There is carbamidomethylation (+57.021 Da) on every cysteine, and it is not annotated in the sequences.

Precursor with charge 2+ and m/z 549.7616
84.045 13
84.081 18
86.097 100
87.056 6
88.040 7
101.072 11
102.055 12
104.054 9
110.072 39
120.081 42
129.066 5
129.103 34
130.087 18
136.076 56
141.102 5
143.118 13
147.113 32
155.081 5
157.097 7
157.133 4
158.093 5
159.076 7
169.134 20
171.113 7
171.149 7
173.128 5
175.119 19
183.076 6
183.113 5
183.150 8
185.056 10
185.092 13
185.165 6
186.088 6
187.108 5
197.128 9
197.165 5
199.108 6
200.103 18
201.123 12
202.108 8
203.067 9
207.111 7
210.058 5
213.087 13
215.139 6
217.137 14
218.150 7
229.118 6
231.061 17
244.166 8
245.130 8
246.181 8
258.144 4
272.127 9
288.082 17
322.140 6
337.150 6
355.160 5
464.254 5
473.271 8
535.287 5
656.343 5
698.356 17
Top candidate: DDGIYASMVK
Match probability: 0.99
Modified residues: none; Molecular formula: C47H75N11O17S; Mass error: +2.1 ppm; Matched intensity: 44%; Organism: Caenorhabditis elegans; Measured neutral mass: 1097.509 Da; Order not fixed by the main ion series: S7-M8
Peaks accounted for: y1 = 147.113, y2 = 246.181, y4 = 464.254, y5 = 535.287, y6 = 698.356, b2 = 231.061, b3 = 288.082, y1-H2O = 129.103, y1-NH3 = 130.087, a1 = 88.040, a2 = 203.067, internal YAS = 322.140, K-NH3 immonium = 84.081, L/I immonium = 86.097, M immonium = 104.054, Y immonium = 136.076

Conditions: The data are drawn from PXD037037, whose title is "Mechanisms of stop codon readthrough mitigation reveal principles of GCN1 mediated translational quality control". Organisms in this study: Caenorhabditis elegans and Homo sapiens. Enzymatic digestion was performed using trypsin. Spectra were recorded on Q Exactive HF using HCD fragmentation.